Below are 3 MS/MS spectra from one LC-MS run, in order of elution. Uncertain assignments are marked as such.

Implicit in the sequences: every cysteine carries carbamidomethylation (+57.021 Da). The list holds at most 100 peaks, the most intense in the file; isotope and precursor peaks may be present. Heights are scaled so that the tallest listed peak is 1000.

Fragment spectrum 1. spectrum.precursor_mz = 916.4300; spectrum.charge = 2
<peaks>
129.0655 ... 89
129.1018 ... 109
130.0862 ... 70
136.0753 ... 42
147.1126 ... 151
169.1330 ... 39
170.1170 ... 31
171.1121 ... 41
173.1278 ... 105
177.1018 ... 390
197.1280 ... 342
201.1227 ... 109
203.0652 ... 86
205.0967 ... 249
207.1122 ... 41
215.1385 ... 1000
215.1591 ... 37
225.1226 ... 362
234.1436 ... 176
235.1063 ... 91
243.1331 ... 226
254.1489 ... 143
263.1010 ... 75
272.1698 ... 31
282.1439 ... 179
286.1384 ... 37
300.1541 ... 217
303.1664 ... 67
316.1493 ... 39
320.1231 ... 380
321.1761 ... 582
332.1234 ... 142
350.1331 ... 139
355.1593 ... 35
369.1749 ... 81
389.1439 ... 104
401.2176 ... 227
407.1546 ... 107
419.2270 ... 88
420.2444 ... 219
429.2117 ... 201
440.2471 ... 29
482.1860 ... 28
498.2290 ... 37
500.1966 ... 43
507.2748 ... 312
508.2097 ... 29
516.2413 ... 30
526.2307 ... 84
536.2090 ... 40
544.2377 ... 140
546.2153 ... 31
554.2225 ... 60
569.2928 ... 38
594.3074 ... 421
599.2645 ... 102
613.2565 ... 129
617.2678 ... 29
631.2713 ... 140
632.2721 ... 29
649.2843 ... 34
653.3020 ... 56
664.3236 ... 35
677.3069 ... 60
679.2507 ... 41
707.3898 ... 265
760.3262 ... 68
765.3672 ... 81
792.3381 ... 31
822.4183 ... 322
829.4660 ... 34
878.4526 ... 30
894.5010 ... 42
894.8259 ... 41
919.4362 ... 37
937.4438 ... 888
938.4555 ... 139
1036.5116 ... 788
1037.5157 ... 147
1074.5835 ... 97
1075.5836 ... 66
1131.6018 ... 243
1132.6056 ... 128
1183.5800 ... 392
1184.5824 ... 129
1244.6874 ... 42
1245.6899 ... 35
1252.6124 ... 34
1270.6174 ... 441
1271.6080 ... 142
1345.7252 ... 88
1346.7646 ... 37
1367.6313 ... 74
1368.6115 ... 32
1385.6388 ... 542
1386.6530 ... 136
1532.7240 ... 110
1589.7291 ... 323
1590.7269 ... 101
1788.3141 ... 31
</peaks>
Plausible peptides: unassigned

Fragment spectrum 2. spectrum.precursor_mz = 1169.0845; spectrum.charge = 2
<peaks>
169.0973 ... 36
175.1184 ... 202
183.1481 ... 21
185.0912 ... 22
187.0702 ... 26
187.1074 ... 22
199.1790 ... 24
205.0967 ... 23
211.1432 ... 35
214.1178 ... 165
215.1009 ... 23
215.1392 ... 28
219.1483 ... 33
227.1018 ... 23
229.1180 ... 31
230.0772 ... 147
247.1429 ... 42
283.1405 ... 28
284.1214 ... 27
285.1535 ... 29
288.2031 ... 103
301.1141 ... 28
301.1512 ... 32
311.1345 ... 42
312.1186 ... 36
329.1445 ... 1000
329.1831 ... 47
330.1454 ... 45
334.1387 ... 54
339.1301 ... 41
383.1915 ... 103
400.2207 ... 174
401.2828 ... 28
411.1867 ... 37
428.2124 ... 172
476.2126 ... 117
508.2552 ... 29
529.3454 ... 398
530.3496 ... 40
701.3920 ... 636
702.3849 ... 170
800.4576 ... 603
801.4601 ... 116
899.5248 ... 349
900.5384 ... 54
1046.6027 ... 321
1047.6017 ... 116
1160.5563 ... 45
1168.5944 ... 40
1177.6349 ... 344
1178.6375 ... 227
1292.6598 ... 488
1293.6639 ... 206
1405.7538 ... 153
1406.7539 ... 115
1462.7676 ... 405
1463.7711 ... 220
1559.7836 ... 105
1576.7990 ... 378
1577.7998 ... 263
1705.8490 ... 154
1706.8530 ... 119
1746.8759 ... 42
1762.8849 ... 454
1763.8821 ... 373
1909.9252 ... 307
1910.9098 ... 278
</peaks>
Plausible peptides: none found

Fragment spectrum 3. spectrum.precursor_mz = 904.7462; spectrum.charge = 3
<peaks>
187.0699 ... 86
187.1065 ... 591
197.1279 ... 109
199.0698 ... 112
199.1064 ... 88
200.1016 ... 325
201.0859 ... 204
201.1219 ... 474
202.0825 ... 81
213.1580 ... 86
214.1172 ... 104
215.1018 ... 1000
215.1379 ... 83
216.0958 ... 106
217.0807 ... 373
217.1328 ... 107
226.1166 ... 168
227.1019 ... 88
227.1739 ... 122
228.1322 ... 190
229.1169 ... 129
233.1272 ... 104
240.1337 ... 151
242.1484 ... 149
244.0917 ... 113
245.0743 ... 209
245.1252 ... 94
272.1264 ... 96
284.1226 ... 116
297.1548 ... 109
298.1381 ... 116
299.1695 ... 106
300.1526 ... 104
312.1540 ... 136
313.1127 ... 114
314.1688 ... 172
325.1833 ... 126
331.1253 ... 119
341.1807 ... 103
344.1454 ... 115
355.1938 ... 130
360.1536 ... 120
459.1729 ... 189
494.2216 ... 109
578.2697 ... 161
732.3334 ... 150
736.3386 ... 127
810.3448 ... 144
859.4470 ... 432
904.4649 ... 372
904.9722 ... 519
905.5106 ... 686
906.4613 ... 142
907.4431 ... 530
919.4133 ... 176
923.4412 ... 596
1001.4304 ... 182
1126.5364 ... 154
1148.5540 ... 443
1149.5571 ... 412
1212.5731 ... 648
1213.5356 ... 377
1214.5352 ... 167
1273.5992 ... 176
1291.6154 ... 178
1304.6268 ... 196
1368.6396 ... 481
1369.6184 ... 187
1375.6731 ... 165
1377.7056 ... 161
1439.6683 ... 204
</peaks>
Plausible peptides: no reliable match

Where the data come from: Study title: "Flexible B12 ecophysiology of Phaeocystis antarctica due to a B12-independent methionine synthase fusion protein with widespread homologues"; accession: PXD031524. The sample is from Phaeocystis antarctica. Digestion enzyme: trypsin. Acquired on Q Exactive.